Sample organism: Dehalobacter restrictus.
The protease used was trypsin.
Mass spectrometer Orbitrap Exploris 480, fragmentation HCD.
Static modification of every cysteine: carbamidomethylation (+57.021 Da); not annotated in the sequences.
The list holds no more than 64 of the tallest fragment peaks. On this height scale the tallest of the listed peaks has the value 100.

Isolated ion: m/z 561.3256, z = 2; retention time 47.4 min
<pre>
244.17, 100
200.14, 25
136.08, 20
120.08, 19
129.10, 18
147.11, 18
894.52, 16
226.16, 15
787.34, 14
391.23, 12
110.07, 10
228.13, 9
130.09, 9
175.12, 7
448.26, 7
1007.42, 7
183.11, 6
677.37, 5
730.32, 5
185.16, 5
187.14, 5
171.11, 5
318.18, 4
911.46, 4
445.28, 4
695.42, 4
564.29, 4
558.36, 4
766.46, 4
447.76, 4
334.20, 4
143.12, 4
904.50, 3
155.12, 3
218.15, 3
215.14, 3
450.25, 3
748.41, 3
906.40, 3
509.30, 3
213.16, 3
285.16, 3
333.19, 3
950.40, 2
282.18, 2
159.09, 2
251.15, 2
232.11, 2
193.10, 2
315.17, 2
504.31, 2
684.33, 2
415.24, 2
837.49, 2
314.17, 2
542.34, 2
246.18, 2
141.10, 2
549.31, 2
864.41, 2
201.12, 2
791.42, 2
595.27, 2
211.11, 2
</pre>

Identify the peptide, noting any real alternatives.
NLGAAHLNLAK, 99%

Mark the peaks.
200.14 a2; 129.10 y1-18; 147.11 y1; 894.52 y9; 110.07 immonium H; 228.13 b2; 130.09 y1-17; 677.37 b7; 445.28 y4; 695.42 y6; 564.29 b6; 558.36 y5; 766.46 y7; 447.76 y9(2+); 904.50 b9; 218.15 y2; 285.16 b3; 504.31 y10(2+); 837.49 y8; 201.12 y2-17; 791.42 b8; 211.11 b2-17

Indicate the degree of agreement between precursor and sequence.
From the calculated m/z, 561.3249, an error of +1.2 ppm follows.

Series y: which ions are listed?
y1, y2, y4, y5, y6, y7, y8, y9 and y10.

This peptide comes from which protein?
UPF0340 protein GQ588_14370 (GQ588_14370, A0A857DK44), residues 161 to 171.

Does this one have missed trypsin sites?
Missed sites: 0.